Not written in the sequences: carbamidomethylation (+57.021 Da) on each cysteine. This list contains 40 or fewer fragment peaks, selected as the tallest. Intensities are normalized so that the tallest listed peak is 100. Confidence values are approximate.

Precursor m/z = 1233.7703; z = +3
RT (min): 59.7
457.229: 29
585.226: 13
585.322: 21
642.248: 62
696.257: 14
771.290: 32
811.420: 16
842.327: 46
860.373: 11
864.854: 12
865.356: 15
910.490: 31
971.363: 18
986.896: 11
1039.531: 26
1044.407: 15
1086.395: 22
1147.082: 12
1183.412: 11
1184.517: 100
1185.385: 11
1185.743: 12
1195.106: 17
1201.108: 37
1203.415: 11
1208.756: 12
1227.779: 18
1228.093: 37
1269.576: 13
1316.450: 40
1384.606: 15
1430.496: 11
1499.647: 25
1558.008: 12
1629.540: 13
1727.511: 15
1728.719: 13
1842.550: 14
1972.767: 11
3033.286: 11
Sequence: IDLDKPEVEDDDDNDEDDS(+79.97)EDDDEAEGHDGEAG [0.99]
Modifications: phosphorylation on S19 | Chemical formula: C140H204N37O79P | Monoisotopic mass: 3698.2821 Da | Protein match: Nascent polypeptide-associated complex subunit alpha-like protein 3 (At5g13850, Q6ICZ8) | Organism: Arabidopsis thaliana | Cleavage: one end was not made by the enzyme | Residues whose order the peaks leave open: I1-D4, P6-E7, N14-D15, S19-E20, H28-G33
Peak assignments:
585.226  y6
642.248  y7
771.290  y8
842.327  y9
971.363  y10
1086.395  y11
1316.450  y13
1727.511  y16
1842.550  y17
1558.008  y28++
457.229  b4
585.322  b5
811.420  b7
910.490  b8
1039.531  b9
1269.576  b11
1384.606  b12
1499.647  b13
1728.719  b15
864.854  b15++
1972.767  b17
986.896  b17++
1044.407  b18++
1183.412  y12-H2O
1629.540  y16-H3PO4
1201.108  precursor-H3PO4+++
1227.779  precursor-H2O+++
1228.093  precursor-NH3+++
865.356  b15++ iso1

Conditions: The origin of the sample is Arabidopsis thaliana. Experimental condition: strain: Col-0; genotype: wild type; material: root; treatment: abscisic acid (ABA); dose: 50 µM; time: 0 min; extract: phosphopeptide enrichment (HAMMOC). The proteins underwent trypsin digestion. Spectra were recorded on Q Exactive using HCD fragmentation.